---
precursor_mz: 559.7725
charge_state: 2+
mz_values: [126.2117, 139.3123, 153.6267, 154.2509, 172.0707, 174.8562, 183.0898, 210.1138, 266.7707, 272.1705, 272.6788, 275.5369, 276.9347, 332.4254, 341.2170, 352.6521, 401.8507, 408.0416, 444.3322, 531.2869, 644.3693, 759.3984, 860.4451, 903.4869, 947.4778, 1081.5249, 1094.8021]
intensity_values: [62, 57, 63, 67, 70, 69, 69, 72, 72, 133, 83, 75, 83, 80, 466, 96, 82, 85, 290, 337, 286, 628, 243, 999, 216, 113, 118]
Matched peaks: 531.2869 = y4; 644.3693 = y5; 759.3984 = y6; 860.4451 = y7; 947.4778 = y8; 172.0707 = b2; 341.2170 = int(INL)
Best candidate: GNSTDINLER, probability 0.90
Molecular formula: C44H75N15O19; Matched intensity: 45%; Cleavages seen: 5 of 9; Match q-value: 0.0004; Measured neutral mass: 1117.530 Da; Order not shown by the fragments: G1-N2, N7-R10

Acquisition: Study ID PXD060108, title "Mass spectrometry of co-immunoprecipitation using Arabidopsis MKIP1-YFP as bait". Organism(s): Arabidopsis thaliana. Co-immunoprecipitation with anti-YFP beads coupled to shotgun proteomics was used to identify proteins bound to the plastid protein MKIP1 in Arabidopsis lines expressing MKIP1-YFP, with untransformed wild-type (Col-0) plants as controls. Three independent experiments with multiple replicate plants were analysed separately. Sample details: strain: Col-0; extract: anti-YFP co-immunoprecipitate. Enzyme: trypsin. Run on Q Exactive. The software merged each recognised isotope cluster into one peak at charge 1.